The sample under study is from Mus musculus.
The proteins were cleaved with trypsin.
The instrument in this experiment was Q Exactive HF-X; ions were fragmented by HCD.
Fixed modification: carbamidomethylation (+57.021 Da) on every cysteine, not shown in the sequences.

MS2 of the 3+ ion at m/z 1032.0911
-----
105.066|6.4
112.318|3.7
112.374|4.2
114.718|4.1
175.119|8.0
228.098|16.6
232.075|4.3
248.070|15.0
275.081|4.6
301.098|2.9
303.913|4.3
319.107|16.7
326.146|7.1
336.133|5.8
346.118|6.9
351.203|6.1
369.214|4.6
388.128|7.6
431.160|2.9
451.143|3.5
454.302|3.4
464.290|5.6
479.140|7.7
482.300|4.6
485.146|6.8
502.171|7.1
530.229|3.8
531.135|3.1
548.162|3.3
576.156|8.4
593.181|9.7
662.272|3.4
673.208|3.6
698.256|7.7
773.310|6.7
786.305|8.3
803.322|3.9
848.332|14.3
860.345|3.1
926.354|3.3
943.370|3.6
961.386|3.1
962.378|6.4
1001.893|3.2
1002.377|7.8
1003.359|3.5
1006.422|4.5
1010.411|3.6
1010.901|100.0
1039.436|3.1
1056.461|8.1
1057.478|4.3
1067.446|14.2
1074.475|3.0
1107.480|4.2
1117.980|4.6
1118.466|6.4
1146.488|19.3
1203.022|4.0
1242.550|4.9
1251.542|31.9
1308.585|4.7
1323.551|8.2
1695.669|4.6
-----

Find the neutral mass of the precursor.
3093.251 Da, i.e. (m/z − 1.00728) × 3.

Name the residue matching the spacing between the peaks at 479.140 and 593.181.
For a gap of 114.041, the match is asparagine (N), with residue mass 114.043.

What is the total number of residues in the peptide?
Peptide length = 27 residues.

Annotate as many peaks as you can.
175.119 = y1 +R, 1006.422 = y7, 1107.480 = y8 +T, 1323.551 = y10 +SE, 662.272 = y10(2+), 1695.669 = y13 +PCD, 848.332 = y13(2+), 962.378 = y16(2+) +GGN, 1010.901 = y17(2+) +P, 1067.446 = y18(2+) +I, 1117.980 = y19(2+) +T, 1146.488 = y20(2+) +G, 1203.022 = y21(2+) +L, 1251.542 = y22(2+) +P, 1308.585 = y23(2+) +N, 248.070 = b2 +SC, 319.107 = b3 +A, 479.140 = b4 +C, 593.181 = b5 +N, 803.322 = b7 +PL, 860.345 = b8 +G, 961.386 = b9 +T, 1074.475 = b10 +I, 1001.893 = y17-H2O(2+), 1002.377 = y17-NH3(2+), 1242.550 = y22-H2O(2+), 301.098 = b3-H2O, 576.156 = b5-NH3, 673.208 = b6-NH3, 943.370 = b9-H2O, 1056.461 = b10-H2O, 451.143 = a4, 232.075 = int(CA), 275.081 = int(CN), 326.146 = int(PGGN), 346.118 = int(ACN), 369.214 = int(PLGT), 482.300 = int(PLGTI)

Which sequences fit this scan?
SCACNPLGTIPGGNPCDSETGYCYCKR (very strong)